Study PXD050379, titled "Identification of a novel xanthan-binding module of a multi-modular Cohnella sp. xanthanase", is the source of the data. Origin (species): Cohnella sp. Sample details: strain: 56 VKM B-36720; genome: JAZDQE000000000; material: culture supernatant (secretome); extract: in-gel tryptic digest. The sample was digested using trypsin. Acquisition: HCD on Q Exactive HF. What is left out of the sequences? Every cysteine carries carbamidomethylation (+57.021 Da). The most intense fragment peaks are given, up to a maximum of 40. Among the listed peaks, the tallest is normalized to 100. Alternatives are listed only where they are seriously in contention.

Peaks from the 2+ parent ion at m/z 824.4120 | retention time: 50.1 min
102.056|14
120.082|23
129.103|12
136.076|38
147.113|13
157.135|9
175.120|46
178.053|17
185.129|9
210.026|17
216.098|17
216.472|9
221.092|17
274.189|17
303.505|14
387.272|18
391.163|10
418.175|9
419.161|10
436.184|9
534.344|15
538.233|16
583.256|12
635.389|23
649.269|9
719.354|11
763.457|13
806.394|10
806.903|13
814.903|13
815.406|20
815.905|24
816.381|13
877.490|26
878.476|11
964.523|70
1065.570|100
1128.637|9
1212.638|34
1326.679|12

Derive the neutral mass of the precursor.
(m/z − 1.00728) × 2 = 1646.809 Da.

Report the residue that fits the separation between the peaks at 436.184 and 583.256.
The separation is 147.072, consistent with phenylalanine (F) at residue mass 147.068.

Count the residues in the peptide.
It contains 14 residues.

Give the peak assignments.
- y1 +R, 175.120
- y2 +V, 274.189
- y3 +L, 387.272
- y4 +F, 534.344
- y5 +T, 635.389
- y7 +NQ, 877.490
- y8 +S, 964.523
- y9 +T, 1065.570
- y10 +F, 1212.638
- y11 +N, 1326.679
- b2 +YG, 221.092
- b4 +TN, 436.184
- b5 +F, 583.256
- b4-H2O, 418.175
- b4-NH3, 419.161
- precursor-H2O 2+, 815.406
- precursor-NH3 2+, 815.905
- int(TN), 216.098
- immonium F, 120.082
- immonium Y, 136.076

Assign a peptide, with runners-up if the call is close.
  YGTNFTSNQTFLVR 99%

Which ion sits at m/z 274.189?
The peak at m/z 274.189 belongs to y2, i.e. the last 2 residues (VR), charge 1+.

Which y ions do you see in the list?
y1, y2, y3, y4, y5, y7, y8, y9, y10 and y11.